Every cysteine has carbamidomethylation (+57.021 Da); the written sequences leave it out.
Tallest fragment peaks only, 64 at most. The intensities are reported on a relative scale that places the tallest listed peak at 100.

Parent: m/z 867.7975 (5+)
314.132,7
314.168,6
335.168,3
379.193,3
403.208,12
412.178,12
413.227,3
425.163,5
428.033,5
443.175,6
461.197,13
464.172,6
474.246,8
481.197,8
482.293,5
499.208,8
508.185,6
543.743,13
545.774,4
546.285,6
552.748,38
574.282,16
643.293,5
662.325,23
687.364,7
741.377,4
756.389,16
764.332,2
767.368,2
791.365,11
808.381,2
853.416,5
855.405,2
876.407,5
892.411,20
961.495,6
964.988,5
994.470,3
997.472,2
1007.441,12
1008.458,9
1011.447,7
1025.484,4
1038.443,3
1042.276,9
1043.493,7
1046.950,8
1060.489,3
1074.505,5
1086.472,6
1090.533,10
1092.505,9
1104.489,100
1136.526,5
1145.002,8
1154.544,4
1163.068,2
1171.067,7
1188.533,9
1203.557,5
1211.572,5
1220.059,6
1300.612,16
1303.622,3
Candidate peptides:
#1 SPFEIIS(+79.97)PPAS(+79.97)PPEMTGQRVPSAPGQESPVPDTESTAPMR, probability 0.75
Peaks accounted for: 1104.489 = y10; 552.748 = y10^2; 662.325 = y6; 892.411 = y8; 756.389 = b7-98; 1300.612 = y12; 574.282 = b5; 543.743 = y10-18^2; 461.197 = b4; 412.178 = internal PGQE; 403.208 = y3; 1007.441 = y9; 791.365 = y7; 1092.505 = b20-98^2; 1188.533 = b11-98; 499.208 = internal PGQES; 474.246 = y4; 687.364 = b6; 314.132 = internal ESP; 443.175 = internal PDTE; 1086.472 = y10-18; 546.285 = a5; 1220.059 = b23-98^2; 1203.557 = y11

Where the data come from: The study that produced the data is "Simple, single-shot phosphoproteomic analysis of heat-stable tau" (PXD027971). Species listed for the study: Macaca mulatta and Rattus norvegicus. The protein sample was treated with trypsin for digestion. Instrument: Q Exactive.